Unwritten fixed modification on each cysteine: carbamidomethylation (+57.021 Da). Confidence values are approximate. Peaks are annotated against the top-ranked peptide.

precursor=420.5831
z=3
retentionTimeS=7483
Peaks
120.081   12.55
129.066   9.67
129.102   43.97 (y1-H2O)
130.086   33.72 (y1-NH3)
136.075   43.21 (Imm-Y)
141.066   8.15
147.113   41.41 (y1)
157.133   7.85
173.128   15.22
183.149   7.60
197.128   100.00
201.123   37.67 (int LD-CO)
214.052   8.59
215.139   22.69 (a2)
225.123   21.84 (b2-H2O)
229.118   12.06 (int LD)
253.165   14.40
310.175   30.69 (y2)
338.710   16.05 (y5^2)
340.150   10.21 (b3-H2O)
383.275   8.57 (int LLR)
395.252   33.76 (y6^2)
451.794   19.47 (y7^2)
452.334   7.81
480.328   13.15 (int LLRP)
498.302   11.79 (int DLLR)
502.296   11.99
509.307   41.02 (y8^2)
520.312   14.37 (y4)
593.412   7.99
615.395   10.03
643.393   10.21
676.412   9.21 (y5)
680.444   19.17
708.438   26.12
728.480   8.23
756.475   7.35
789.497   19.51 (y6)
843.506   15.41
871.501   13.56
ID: ELDLLRPIYK (confidence 99%)
Modified residues: none | Elemental formula: C59H98N14O16 | Calculated monoisotopic mass: 1258.7285 Da | Precursor mass error: -0.8 ppm | Backbone bonds with an ion: 7 of 9 | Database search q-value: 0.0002 | Precursor neutral mass: 1258.727 Da

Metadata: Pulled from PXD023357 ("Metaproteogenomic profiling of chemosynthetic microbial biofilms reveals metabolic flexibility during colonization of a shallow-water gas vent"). Experimental condition: organism: microbial mat metagenome (Epsilon- and Gammaproteobacteria); material: filamentous microbial biofilm; setting: shallow-water marine gas vent, about 3 m depth; extract: total protein, Laemmli buffer and urea, in-gel trypsin digest; method: label-free nanoLC-MS/MS, C18, Q Exactive HF, data-dependent acquisition. The protein sample was treated with trypsin for digestion.